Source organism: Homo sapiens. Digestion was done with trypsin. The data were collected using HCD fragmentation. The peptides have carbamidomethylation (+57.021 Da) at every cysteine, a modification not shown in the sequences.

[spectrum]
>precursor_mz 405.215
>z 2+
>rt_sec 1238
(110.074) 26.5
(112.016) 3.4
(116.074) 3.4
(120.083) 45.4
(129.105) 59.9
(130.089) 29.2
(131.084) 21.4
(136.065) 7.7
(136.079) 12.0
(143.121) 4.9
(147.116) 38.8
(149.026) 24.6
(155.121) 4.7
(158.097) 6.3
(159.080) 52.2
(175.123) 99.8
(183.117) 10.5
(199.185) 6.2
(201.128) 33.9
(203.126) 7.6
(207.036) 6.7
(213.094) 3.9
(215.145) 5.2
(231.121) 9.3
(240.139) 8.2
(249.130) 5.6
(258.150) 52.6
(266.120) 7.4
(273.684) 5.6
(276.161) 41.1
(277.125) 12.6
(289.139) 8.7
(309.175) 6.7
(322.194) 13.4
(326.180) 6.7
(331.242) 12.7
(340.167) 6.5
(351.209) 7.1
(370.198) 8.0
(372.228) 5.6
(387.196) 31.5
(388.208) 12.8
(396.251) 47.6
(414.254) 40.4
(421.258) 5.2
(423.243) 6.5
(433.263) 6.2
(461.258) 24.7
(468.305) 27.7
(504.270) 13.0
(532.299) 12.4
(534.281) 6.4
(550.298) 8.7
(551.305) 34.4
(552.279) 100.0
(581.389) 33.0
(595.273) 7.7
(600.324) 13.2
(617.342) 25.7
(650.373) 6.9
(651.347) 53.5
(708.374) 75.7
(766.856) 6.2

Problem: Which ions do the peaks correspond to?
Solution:
ion	m/z
y1 +R	175.123
y2 +F	322.194
y3 +T	423.243
y4 +Q[+0.9840]	552.279
y5 +V	651.347
y5²⁺	326.180
y6 +G	708.374
b2 +TG	159.080
b3 +V	258.150
b4 +Q[+0.9840]	387.196
y1-NH3	158.097
y4-H2O	534.281
b3-H2O	240.139
a2	131.084
imm F	120.083

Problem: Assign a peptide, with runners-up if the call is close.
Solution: TGVQ[+0.9840]TFR [99%]

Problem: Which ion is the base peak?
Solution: m/z 552.279 is identified as y4, representing the last 4 residues (QTFR), charge 1+.

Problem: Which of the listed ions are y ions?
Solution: y1, y2, y3, y4, y5 and y6.

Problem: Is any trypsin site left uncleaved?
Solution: No, none.

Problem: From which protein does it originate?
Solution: Coatomer subunit alpha (COPA, P53621), residues 282 to 288.